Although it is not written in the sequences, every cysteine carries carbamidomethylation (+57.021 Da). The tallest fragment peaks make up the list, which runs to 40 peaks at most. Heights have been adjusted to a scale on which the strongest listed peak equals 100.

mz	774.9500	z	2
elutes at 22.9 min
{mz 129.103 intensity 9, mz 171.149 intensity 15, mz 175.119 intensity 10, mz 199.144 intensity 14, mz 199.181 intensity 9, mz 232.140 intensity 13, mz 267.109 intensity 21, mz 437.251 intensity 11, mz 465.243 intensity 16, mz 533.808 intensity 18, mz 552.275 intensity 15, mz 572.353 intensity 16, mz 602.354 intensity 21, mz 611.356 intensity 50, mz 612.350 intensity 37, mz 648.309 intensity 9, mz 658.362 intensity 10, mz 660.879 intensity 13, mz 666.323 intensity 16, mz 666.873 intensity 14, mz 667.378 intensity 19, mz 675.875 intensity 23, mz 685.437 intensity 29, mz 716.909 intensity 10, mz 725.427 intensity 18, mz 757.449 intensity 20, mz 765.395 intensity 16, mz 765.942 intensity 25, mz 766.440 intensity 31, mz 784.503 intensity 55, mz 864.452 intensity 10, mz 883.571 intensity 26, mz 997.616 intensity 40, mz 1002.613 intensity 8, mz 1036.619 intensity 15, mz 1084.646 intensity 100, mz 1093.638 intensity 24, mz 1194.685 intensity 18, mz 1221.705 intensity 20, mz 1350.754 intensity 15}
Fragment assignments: 175.12 (y1 +R) | 232.14 (y2 +G) | 572.35 (y5 +NLI) | 685.44 (y6 +I) | 784.50 (y7 +V) | 883.57 (y8 +V) | 997.62 (y9 +N) | 1084.65 (y10 +S) | 1221.71 (y11 +H) | 611.36 (y11++) | 1350.75 (y12 +Q(+0.98)) | 675.88 (y12++) | 199.14 (b2 +VV) | 465.24 (b4 +Q(+0.98)H) | 552.28 (b5 +S) | 666.32 (b6 +N) | 765.40 (b7 +V) | 864.45 (b8 +V) | 602.35 (y11-H2O++) | 666.87 (y12-H2O++) | 716.91 (y13-NH3++) | 648.31 (b6-H2O) | 171.15 (a2) | 437.25 (a4) | 765.94 (p-H2O++) | 766.44 (p-NH3++) | 267.11 (internal-Q(+0.98)H) | 667.38 (y12-H2O++ 13C)
Candidate peptides: {"VVQ(+0.98)HSNVVINLIGR": "99%"}
Share of listed intensity explained: 77%
Cleavages seen: 10 of 13
Protein match: NADH dehydrogenase [ubiquinone] 1 alpha subcomplex subunit 9, mitochondrial (NDUFA9, Q16795)
Observed mass: 1547.885 Da
Order not fixed by the main ion series: N10-I12

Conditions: The specimen is from Homo sapiens. Recorded for this sample: run type: fraction series; strain: HEK293; material: cells; fraction: 20. The peptides come from proteins digested with trypsin. Precursor fragmentation: HCD.